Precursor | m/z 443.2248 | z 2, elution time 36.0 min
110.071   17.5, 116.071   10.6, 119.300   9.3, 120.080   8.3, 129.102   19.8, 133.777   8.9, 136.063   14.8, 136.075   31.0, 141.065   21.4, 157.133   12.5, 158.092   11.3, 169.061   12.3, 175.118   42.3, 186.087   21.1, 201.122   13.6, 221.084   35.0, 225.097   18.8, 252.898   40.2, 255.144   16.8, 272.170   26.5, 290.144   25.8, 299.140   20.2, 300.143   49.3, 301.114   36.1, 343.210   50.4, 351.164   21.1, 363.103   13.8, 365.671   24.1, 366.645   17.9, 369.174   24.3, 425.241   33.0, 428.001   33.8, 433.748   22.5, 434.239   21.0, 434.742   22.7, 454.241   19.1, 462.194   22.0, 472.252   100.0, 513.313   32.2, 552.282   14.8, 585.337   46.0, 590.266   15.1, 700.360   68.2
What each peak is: a2+ at 158.092; b2-NH3+ at 169.061; y1+ at 175.118; b2+ at 186.087; y2-NH3+ at 255.144; y2+ at 272.170; b3+ at 301.114; y3+ at 343.210; y4-H2O+ at 454.241; y4+ at 472.252; y5+ at 585.337; y6+ at 700.360
Suggested sequence: ANDLEAPR
Assignment confidence: 0.99
Alternatives: n/a
Mods: none; Theoretical neutral mass: 884.4352 Da; Precursor mass error: -0.2 ppm; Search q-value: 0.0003; Order not shown by the fragments: A1-N2

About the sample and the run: The sample comes from Arabidopsis thaliana. The sample was digested using trypsin. Data acquired on LTQ Orbitrap.